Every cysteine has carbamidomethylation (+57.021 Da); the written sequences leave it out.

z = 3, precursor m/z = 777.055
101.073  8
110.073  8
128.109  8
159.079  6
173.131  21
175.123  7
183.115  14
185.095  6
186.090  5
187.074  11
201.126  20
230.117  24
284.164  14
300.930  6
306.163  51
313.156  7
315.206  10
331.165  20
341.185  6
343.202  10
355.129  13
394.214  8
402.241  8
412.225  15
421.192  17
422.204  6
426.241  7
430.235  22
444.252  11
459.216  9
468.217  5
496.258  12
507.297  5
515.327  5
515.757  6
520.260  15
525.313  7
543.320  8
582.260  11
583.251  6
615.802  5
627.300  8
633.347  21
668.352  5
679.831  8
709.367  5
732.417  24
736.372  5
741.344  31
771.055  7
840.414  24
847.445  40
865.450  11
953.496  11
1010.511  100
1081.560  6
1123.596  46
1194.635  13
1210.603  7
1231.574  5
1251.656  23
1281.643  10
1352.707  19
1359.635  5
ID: QGGELDPTHLAEQLVNMGYTR
Certainty: secure, 99%
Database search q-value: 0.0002
Protein: Transcription-repair-coupling factor (mfd, A0AAW8R9C1)
Species: Carnobacterium divergens
Measured neutral mass: 2328.143 Da
Residues whose order the peaks leave open: Q1-G2, G3-D6, P7-H9, G18-T20
Peak identities:
101.073  8 = a1
110.073  8 = Imm-H
128.109  8 = unassigned
159.079  6 = unassigned
173.131  21 = unassigned
175.123  7 = y1
183.115  14 = unassigned
185.095  6 = unassigned
186.090  5 = b2
187.074  11 = unassigned
201.126  20 = unassigned
230.117  24 = unassigned
284.164  14 = unassigned
300.930  6 = unassigned
306.163  51 = unassigned
313.156  7 = unassigned
315.206  10 = unassigned
331.165  20 = unassigned
341.185  6 = unassigned
343.202  10 = unassigned
355.129  13 = b4-NH3
394.214  8 = unassigned
402.241  8 = unassigned
412.225  15 = unassigned
421.192  17 = unassigned
422.204  6 = unassigned
426.241  7 = unassigned
430.235  22 = unassigned
444.252  11 = unassigned
459.216  9 = b9-H2O(2+)
468.217  5 = b9(2+)
496.258  12 = y4
507.297  5 = unassigned
515.327  5 = unassigned
515.757  6 = b10-H2O(2+)
520.260  15 = unassigned
525.313  7 = unassigned
543.320  8 = unassigned
582.260  11 = b6-H2O
583.251  6 = unassigned
615.802  5 = b12-H2O(2+)
627.300  8 = y5
633.347  21 = unassigned
668.352  5 = unassigned
679.831  8 = b13-H2O(2+)
709.367  5 = unassigned
732.417  24 = unassigned
736.372  5 = b14-H2O(2+)
741.344  31 = y6
771.055  7 = precursor-H2O(3+)
840.414  24 = y7
847.445  40 = unassigned
865.450  11 = y15(2+)
953.496  11 = y8
1010.511  100 = unassigned
1081.560  6 = y9
1123.596  46 = unassigned
1194.635  13 = unassigned
1210.603  7 = y10
1231.574  5 = b12-NH3
1251.656  23 = unassigned
1281.643  10 = y11
1352.707  19 = unassigned
1359.635  5 = b13-NH3
Probably mixed in: VTTGAIYDVLVDMR [z=2] - b2 201.126, y2 306.163, y3 421.192, b5 430.235, y4 520.260, b6 543.320, y5 633.347, y6 732.417, y7 847.445, y8 1010.511, y9 1123.596, y10 1194.635, y11 1251.656, y12 1352.707

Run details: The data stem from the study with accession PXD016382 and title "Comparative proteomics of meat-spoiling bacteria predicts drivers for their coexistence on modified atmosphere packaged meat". For digestion, trypsin was used. Fragmentation by HCD; spectra measured on Q Exactive HF-X.